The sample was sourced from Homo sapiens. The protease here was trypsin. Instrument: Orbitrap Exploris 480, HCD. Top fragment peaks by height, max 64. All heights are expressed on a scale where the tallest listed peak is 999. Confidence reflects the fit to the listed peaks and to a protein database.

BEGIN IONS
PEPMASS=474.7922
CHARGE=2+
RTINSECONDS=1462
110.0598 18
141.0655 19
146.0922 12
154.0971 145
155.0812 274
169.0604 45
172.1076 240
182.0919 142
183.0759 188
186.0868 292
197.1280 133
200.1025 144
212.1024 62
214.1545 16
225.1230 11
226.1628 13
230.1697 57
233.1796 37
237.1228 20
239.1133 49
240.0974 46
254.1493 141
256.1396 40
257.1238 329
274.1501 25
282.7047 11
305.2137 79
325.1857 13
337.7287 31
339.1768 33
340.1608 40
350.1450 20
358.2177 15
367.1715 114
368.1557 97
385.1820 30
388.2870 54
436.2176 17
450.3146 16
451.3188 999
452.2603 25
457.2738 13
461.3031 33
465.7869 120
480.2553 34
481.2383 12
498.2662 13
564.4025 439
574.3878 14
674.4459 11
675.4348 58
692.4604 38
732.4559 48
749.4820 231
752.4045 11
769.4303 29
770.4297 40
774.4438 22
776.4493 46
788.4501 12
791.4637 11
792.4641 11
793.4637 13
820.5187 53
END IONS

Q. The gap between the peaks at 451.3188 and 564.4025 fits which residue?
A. Gap of 113.0837 observed, consistent with residue mass 113.0841 for leucine or isoleucine (L/I).

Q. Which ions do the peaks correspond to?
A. y1 at 451.3188, y2 at 564.4025, y4 at 692.4604, y6 at 820.5187, b2 at 186.0868, b3 at 257.1238, b5 at 385.1820, b6 at 498.2662, y4-H2O at 674.4459, y4-NH3 at 675.4348, b2-NH3 at 169.0604, b3-H2O at 239.1133, b3-NH3 at 240.0974, b5-H2O at 367.1715, b5-NH3 at 368.1557, b6-H2O at 480.2553, b6-NH3 at 481.2383, p-H2O++ at 465.7869, GAA internal at 200.1025, whole tag at 305.2137

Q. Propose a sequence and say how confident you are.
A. QGAAGLK(+304.21) (probable)

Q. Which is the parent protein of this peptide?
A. Collagen alpha-3(IV) chain (COL4A3, Q01955), residues 504 to 510.